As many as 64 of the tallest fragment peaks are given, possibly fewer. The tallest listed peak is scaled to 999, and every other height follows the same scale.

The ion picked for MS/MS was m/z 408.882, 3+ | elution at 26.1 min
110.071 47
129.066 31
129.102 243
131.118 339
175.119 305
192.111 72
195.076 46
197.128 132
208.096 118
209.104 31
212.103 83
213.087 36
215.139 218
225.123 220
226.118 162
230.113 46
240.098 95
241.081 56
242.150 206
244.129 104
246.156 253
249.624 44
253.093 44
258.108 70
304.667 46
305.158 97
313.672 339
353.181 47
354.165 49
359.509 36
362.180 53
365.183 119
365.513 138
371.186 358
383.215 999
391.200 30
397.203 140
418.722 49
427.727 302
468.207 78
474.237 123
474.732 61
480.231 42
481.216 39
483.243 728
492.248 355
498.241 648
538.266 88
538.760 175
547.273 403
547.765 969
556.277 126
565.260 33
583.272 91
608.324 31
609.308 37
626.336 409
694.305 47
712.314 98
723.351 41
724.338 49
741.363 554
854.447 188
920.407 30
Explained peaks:
175.12  y1
246.16  y2
383.22  y3
192.11  y3²⁺
498.24  y4
249.62  y4²⁺
626.34  y5
313.67  y5²⁺
741.36  y6
854.45  y7
427.73  y7²⁺
492.25  y8²⁺
556.28  y9²⁺
371.19  y9³⁺
242.15  b2
480.23  y4-H2O
481.22  y4-NH3
608.32  y5-H2O
609.31  y5-NH3
304.67  y5-H2O²⁺
305.16  y5-NH3²⁺
723.35  y6-H2O
724.34  y6-NH3
362.18  y6-H2O²⁺
418.72  y7-H2O²⁺
483.24  y8-H2O²⁺
547.27  y9-H2O²⁺
547.77  y9-NH3²⁺
225.12  b2-NH3
353.18  b3-H2O
354.17  b3-NH3
209.10  HA internal
230.11  QE-CO internal
240.10  QE-H2O internal
244.13  DK internal
253.09  DH internal
258.11  QE internal
110.07  immonium H
Top candidate: LQELDKDHAR
Confidence: secure, 99%
Formula: C51H85N17O18; Calculated mass: 1223.6258 Da; Share of listed intensity explained: 76%; Cleavages seen: 9 of 9; Observed mass: 1223.624 Da

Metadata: Sample: Homo sapiens. Fragmentation used: HCD.